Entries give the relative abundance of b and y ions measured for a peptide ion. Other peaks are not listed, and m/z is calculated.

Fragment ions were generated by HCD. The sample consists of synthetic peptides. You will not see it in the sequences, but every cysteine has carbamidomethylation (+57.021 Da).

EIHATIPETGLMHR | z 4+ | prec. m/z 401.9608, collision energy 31
(175.119 81) [y1] | (278.655 2) [y4++] |
(307.166 3) [y5++] | (312.178 43) [y2] |
(314.160 47) [y8+++] | (357.689 11) [y6++] |
(380.193 33) [b3] | (409.217 21) [y11+++] |
(422.211 9) [y7++] | (443.218 16) [y3] |
(451.230 45) [b4] | (470.737 100) [y8++] |
(552.278 42) [b5] | (556.302 3) [y4] |
(613.322 46) [y11++] | (613.324 46) [y5] |
(665.362 8) [b6] | (714.372 66) [y6] |
(843.414 2) [y7]

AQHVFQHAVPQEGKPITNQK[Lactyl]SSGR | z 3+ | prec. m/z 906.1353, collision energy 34
(175.119 6) [y1] | (200.103 3) [b2] |
(337.162 25) [b3] | (406.204 5) [y4] |
(424.712 6) [b7++] | (424.715 6) [y7++] |
(436.230 15) [b4] | (460.230 8) [b8++] |
(509.764 3) [b9++] | (580.307 9) [y10++] |
(583.299 18) [b5] | (606.321 3) [y5] |
(644.354 2) [y11++] | (711.357 8) [b6] |
(734.379 4) [y6] | (848.416 16) [b7] |
(848.422 16) [y7] | (849.942 22) [y15++] |
(899.476 3) [y16++] | (919.453 16) [b8] |
(934.992 3) [b17++] | (934.995 3) [y17++] |
(949.470 16) [y8] | (1003.524 2) [y18++] |
(1018.522 33) [b9] | (1062.554 5) [y9] |
(1141.088 7) [y20++] | (1159.607 100) [y10] |
(1259.151 3) [y22++] | (1344.723 7) [y12] |
(1473.766 7) [y13] | (1557.792 3) [b14] |
(1601.824 3) [y14] | (1698.877 20) [y15]

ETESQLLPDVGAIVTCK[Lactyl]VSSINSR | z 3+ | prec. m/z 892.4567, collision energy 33
(175.119 100) [y1] | (376.194 24) [y3] |
(489.278 15) [y4] | (576.310 23) [y5] |
(663.342 70) [y6] | (762.410 36) [y7] |
(801.399 30) [b7] | (1007.014 13) [b18++]

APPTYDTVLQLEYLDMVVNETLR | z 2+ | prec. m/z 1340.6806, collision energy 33
(169.097 27) [b2] | (175.119 100) [y1] |
(288.203 87) [y2] | (389.251 34) [y3] |
(518.293 19) [y4] | (632.336 41) [y5] |
(731.405 37) [y6] | (918.482 23) [y15++] |
(1189.625 48) [y10]

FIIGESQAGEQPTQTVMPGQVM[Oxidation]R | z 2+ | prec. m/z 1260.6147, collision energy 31
(175.119 22) [y1] | (261.160 10) [b2] |
(322.154 16) [y2] | (421.223 2) [y3] |
(431.265 10) [b4] | (549.281 4) [y4] |
(560.308 8) [b5] | (606.303 1) [y5] |
(647.340 2) [b6] | (703.356 100) [y6] |
(775.398 19) [b7] | (809.390 2) [y14++] |
(834.396 41) [y7] | (846.436 17) [b8] |
(873.419 1) [y16++] | (903.457 5) [b9] |
(933.464 2) [y8] | (937.448 2) [y17++] |
(1032.500 1) [b10] | (1034.512 5) [y9] |
(1160.558 12) [b11] | (1162.571 12) [y10] |
(1360.671 10) [y12] | (1486.717 3) [b14] |
(1488.730 9) [y13] | (1587.765 1) [b15] |
(1674.794 6) [y15]

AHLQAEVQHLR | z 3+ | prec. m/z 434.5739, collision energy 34
(175.119 100) [y1] | (209.103 23) [b2] |
(213.135 9) [y3++] | (288.203 21) [y2] |
(322.187 12) [b3] | (425.262 29) [y3] |
(450.246 7) [b4] | (553.320 17) [y4] |
(564.301 6) [b10++] | (650.326 9) [b6] |
(652.389 7) [y5] | (852.469 14) [y7]

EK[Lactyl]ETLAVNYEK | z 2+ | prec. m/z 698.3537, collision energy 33
(147.113 21) [y1] | (276.155 22) [y2] |
(330.166 39) [b2] | (439.219 34) [y3] |
(459.209 12) [b3] | (553.262 74) [y4] |
(652.330 52) [y5] | (673.340 4) [b5] |
(723.367 100) [y6] | (744.377 5) [b6] |
(836.451 44) [y7] | (937.499 73) [y8] |
(1066.542 90) [y9]

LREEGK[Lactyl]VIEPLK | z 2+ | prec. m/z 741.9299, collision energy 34
(147.113 53) [y1] | (260.197 12) [y2] |
(357.250 65) [y3] | (393.211 8) [b6++] |
(442.745 8) [b7++] | (486.292 9) [y4] |
(499.287 4) [b8++] | (528.278 5) [b4] |
(563.809 2) [b9++] | (599.376 5) [y5] |
(612.335 2) [b10++] | (698.445 3) [y6] |
(785.415 19) [b6] | (884.484 35) [b7] |
(955.582 4) [y8] | (997.568 29) [b8] |
(1084.625 2) [y9] | (1126.610 100) [b9] |
(1213.667 5) [y10] | (1336.747 15) [b11]

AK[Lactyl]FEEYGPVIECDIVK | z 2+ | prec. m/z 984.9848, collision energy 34
(147.113 10) [y1] | (246.181 10) [y2] |
(272.160 100) [b2] | (359.265 6) [y3] |
(419.229 28) [b3] | (474.292 7) [y4] |
(548.271 8) [b4] | (677.314 5) [b5] |
(1129.592 34) [y10]

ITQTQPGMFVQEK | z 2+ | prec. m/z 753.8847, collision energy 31
(147.113 23) [y1] | (215.139 12) [b2] |
(276.155 12) [y2] | (343.198 10) [b3] |
(404.214 16) [y3] | (444.245 11) [b4] |
(468.236 13) [y8++] | (503.282 17) [y4] |
(532.266 6) [y9++] | (572.304 3) [b5] |
(650.351 34) [y5] | (669.357 2) [b6] |
(697.343 5) [y12++] | (781.391 5) [y6] |
(838.413 8) [y7] | (935.466 100) [y8] |
(1004.487 3) [b9] | (1063.524 3) [y9] |
(1103.555 1) [b10] | (1164.572 11) [y10] |
(1292.630 5) [y11] | (1393.678 3) [y12]

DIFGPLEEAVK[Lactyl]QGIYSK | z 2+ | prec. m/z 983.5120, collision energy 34
(147.113 26) [y1] | (229.118 51) [b2] |
(234.145 47) [y2] | (376.187 7) [b3] |
(397.208 100) [y3] | (433.208 9) [b4] |
(510.292 13) [y4] | (530.261 9) [b5] |
(567.314 68) [y5] | (662.343 5) [y11++] |
(695.372 54) [y6] | (767.412 8) [y13++] |
(895.488 86) [y7] | (994.557 53) [y8] |
(1065.594 59) [y9] | (1194.636 62) [y10] |
(1323.679 59) [y11] | (1436.763 14) [y12] |
(1533.816 23) [y13] | (1590.837 21) [y14]

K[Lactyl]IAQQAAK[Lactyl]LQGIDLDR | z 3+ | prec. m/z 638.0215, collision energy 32
(175.119 70) [y1] | (257.155 4) [b4++] |
(290.146 9) [y2] | (314.207 15) [b2] |
(321.184 3) [b5++] | (356.703 2) [b6++] |
(385.245 10) [b3] | (403.230 25) [y3] |
(492.280 11) [b8++] | (513.303 13) [b4] |
(518.257 23) [y4] | (565.314 5) [y9++] |
(631.341 7) [y5] | (641.362 18) [b5] |
(688.362 100) [y6] | (712.399 16) [b6] |
(783.436 27) [b7] | (811.959 2) [b14++] |
(816.421 65) [y7] | (929.505 34) [y8] |
(983.552 20) [b8] | (1096.636 1) [b9] |
(1129.621 10) [y9] | (1200.658 6) [y10] |
(1271.695 3) [y11] | (1281.716 1) [b11] |
(1399.754 1) [y12]